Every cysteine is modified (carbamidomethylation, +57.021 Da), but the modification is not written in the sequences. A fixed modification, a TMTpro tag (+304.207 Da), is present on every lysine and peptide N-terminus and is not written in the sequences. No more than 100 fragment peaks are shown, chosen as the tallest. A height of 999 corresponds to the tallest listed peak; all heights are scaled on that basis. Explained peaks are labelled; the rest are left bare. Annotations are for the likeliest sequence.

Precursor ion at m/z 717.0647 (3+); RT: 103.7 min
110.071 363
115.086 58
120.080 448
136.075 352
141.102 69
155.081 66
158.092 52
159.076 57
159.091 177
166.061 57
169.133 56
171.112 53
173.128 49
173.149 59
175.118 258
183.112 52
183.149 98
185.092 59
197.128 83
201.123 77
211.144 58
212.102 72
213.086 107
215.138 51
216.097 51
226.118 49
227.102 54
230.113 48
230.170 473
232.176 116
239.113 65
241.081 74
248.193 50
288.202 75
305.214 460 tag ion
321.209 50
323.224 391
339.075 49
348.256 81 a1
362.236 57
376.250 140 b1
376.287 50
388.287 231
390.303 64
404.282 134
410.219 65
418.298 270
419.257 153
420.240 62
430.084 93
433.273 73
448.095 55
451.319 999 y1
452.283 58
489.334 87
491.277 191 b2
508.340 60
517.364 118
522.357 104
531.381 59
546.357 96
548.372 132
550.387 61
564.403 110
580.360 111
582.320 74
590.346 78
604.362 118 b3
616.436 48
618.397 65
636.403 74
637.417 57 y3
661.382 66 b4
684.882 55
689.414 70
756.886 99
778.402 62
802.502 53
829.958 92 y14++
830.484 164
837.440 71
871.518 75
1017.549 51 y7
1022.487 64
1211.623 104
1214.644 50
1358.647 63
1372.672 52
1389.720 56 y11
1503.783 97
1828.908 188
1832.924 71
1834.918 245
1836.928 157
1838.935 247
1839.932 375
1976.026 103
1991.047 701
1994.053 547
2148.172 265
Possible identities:
1. ADIGVAMGIVGSDVSK + a sodium ion in place of a proton (+21.982 Da) (site open)	0.40
Precursor neutral mass: 2148.172 Da

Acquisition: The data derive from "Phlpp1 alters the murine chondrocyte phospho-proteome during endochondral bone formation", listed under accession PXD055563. Organism(s): Mus musculus. Experimental condition: material: chondrocytes; extract: total protein (unenriched); fraction: 09. The peptides come from proteins digested with trypsin. Spectra from Orbitrap Fusion Lumos.